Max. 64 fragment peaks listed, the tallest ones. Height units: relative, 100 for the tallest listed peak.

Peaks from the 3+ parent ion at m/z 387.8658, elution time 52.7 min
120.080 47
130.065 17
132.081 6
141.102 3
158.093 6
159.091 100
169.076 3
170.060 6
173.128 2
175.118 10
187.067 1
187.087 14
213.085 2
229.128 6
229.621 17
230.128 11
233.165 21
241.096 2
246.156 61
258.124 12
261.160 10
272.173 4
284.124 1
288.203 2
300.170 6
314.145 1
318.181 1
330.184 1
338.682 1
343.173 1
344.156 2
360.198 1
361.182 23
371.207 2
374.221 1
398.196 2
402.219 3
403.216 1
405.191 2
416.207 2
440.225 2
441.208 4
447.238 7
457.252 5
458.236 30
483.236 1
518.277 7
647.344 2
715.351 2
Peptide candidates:
1) FLWAWPN(+0.98)AR	possible, 50%
2) FIWAWPN(+0.98)AR	possible, 50%
Neutral mass: 1160.576 Da
Matched peaks, taking the likeliest candidate:
159.091	immonium W
246.156	y2
120.080	immonium F
458.236	y4
361.182	y3
233.165	a2
229.621	y4(2+)
258.124	WA internal
230.128	WA-CO internal
175.118	y1
261.160	b2
447.238	b3
518.277	b4
300.170	LW internal
229.128	y2-NH3
158.093	y1-NH3
272.173	LW-CO internal
441.208	y4-NH3
440.225	y4-H2O
371.207	LWA internal
344.156	y3-NH3
715.351	y6
213.085	PN(+0.98) internal
284.124	PN(+0.98)A internal
314.145	y5-NH3(2+)
343.173	y3-H2O

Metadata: The study covers Legionella pneumophila subsp. pneumophila and Legionella pneumophila subsp. pneumophila str. Philadelphia 1. Recorded for this sample: strain: Philadelphia 1 (ATCC 33152); extract: StrepXT affinity purification, SDS-PAGE gel band. The digesting enzyme was trypsin. The instrument in this experiment was Orbitrap Exploris 240.